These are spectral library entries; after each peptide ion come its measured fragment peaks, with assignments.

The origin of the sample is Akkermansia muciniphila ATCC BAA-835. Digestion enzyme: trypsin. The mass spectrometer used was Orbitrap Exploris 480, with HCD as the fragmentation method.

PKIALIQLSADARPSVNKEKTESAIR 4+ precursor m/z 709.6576
1. 1157.624|21 "y10-H2O"
2. 1157.137|17 "y21++"
3. 1150.686|10 "b11"
4. 1102.101|9
5. 1100.592|52 "y20++"
6. 1092.081|18 "y20-NH3++"
7. 1036.561|51 "y19++"
8. 981.008|24
9. 980.016|57 "y18++"
10. 971.497|12 "y18-NH3++"
11. 936.505|15 "y17++"
12. 933.495|11 "y8"
13. 913.853|16 "y25+++ M+1"
14. 913.525|8 "y25+++"
15. 900.987|11 "y16++"
16. 870.827|54 "y24+++"
17. 865.160|7
18. 843.471|23 "y15++"
19. 833.137|61 "y23+++"
20. 827.460|6
21. 809.456|30 "y22+++"
22. 804.457|16 "y7"
23. 786.475|7
24. 785.486|14
25. 771.756|44 "y21+++"
26. 734.064|27 "y20+++"
27. 728.390|21
28. 728.056|10
29. 705.648|14 "precursor-NH3++++ M+1"
30. 705.402|10 "precursor-NH3++++"
31. 700.877|7
32. 692.356|10
33. 691.372|20 "y19+++"
34. 688.378|7
35. 687.872|6
36. 685.891|19 "y25++++ M+2"
37. 685.643|26 "y25++++ M+1"
38. 685.398|21 "y25++++"
39. 676.364|30 "y6"
40. 653.681|11 "y18+++"
41. 636.444|12 "b6"
42. 595.283|14
43. 562.648|52 "y15+++"
44. 539.358|7
45. 523.360|16 "b5"
46. 497.316|8
47. 446.272|7 "y4"
48. 426.274|8 "internal ALIQ"
49. 411.291|8
50. 410.277|13 "b4"
51. 402.732|6 "y7++"
52. 355.233|10 "internal LIQ"
53. 341.219|9
54. 339.239|37 "b3"
55. 298.212|19 "internal IAL"
56. 272.125|7
57. 270.182|8
58. 242.150|15 "internal IQ"
59. 226.155|63 "b2"
60. 199.181|6
61. 185.129|19 "internal IA"
62. 175.119|17 "y1"
63. 157.134|6 "internal IA-CO"
64. 129.102|100
Conf.: near certain

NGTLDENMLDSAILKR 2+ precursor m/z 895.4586
1. 1517.798|36 "y13"
2. 1404.717|100 "y12"
3. 1387.696|15 "y12-NH3"
4. 1289.681|52 "y11"
5. 1271.672|10 "y11-H2O"
6. 1235.602|17
7. 1160.643|88 "y10"
8. 1143.609|10 "y10-NH3"
9. 1103.493|9
10. 1101.586|19
11. 1097.536|21
12. 1088.311|10
13. 1085.609|12
14. 1059.832|13
15. 1047.590|13
16. 1046.603|62 "y9"
17. 1026.563|12
18. 971.436|9
19. 960.974|9
20. 915.561|87 "y8"
21. 889.458|11
22. 886.950|87 "precursor-NH3++"
23. 886.460|53 "precursor-H2O++"
24. 885.978|12
25. 877.944|27
26. 877.456|14
27. 875.360|15 "b8"
28. 873.478|13
29. 872.966|10
30. 869.435|10
31. 858.328|12 "b8-NH3"
32. 838.440|24 "y15++"
33. 809.927|22 "y14++"
34. 802.479|75 "y7"
35. 800.920|10 "y14-H2O++"
36. 759.403|31 "y13++"
37. 744.438|9
38. 735.367|12
39. 728.441|9
40. 727.283|10 "b7-NH3"
41. 724.895|10
42. 716.898|26
43. 702.860|21 "y12++"
44. 687.451|77 "y6"
45. 645.352|14 "y11++"
46. 600.423|15 "y5"
47. 536.328|22
48. 535.823|10
49. 529.381|20 "y4"
50. 501.232|14 "b5"
51. 488.752|13
52. 483.222|14 "b5-H2O"
53. 416.298|37 "y3"
54. 368.193|26 "b4-H2O"
55. 303.214|18 "y2"
56. 273.119|47 "b3"
57. 255.109|53 "b3-H2O"
58. 235.119|11
59. 175.119|58 "y1"
60. 172.072|22 "b2"
61. 136.076|11
62. 129.102|51
63. 120.080|9
64. 110.071|13
Conf.: near certain